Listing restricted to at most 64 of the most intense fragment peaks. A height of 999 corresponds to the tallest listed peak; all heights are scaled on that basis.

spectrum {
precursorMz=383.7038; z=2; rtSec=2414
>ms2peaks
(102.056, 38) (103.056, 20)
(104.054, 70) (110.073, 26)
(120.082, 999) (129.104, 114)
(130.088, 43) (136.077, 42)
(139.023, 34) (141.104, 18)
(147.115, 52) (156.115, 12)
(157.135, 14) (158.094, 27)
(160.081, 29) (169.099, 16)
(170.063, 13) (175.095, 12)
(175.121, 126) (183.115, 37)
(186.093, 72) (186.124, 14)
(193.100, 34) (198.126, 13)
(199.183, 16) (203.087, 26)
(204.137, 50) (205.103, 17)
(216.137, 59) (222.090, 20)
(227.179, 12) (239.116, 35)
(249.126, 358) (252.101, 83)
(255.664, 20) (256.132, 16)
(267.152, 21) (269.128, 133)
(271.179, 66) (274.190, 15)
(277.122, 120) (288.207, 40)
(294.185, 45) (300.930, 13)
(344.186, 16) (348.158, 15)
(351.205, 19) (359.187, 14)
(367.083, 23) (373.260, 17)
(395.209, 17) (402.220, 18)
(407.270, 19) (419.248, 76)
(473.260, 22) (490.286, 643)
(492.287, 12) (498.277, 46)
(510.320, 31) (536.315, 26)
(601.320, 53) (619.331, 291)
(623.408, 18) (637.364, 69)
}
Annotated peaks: y1 +K at 147.115; y2 +G at 204.137; y3 +F at 351.205; y4 +F at 498.277; b3 +AQS(-18.01) at 269.128; y1-H2O at 129.104; y1-NH3 at 130.088; y2-H2O at 186.124; b3-NH3 at 252.101; immonium F at 120.082
Interpretation: AQS(-18.01)FFGK
P(correct): 40%
Also possible: something unlisted (60%)
Neutral mass: 765.393 Da

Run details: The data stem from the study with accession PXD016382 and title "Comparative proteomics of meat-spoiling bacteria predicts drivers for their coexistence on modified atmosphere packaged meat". Sample details: material: bacterial cells; medium: meat simulation medium; time: exponential growth phase. Digestion enzyme: trypsin. Peptides were fragmented with HCD and the spectra were recorded on Q Exactive HF-X.